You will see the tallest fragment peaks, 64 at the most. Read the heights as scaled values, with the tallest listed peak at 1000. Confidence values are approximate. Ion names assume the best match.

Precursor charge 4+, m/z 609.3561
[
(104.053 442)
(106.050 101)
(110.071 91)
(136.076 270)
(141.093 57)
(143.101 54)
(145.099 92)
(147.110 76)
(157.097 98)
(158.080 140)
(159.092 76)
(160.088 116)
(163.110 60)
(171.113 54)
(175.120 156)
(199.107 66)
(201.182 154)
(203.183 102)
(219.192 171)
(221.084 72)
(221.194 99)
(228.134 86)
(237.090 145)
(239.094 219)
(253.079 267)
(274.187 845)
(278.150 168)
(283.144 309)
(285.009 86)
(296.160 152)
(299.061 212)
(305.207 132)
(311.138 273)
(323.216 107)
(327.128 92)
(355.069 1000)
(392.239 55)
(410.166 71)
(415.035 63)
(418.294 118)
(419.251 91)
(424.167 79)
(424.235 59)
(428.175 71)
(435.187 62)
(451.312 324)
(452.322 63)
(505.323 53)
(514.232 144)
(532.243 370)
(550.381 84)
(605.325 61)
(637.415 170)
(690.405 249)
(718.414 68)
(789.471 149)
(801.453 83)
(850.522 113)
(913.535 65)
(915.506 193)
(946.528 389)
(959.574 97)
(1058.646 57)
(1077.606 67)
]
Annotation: [(451.312, "y1+"), (550.381, "y2+"), (637.415, "y3+"), (850.522, "y5+"), (392.239, "b1+"), (505.323, "b2+"), (690.405, "b4+"), (789.471, "b5+"), (959.574, "b7+"), (1058.646, "b8+"), (305.207, "intact tag")]
First choice: [+304.2054]-SIGQVLGVPDNTVNVSVK[+304.2054], good, 90%
Modified residues: an iTRAQ 8-plex tag on the N-terminus and an iTRAQ 8-plex tag on K18
Chemical formula: C93[13C]14H184N28[15N]2O33
Bond coverage: 10 of 17
Protein's organism: Penaeus vannamei

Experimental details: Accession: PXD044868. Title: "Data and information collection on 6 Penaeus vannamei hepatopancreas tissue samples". organism=Penaeus vannamei. The sample: material: hepatopancreas; treatment: white spot syndrome virus infection; time: 12 h post infection. The peptides come from proteins digested with trypsin. Analysis was carried out on Q Exactive HF.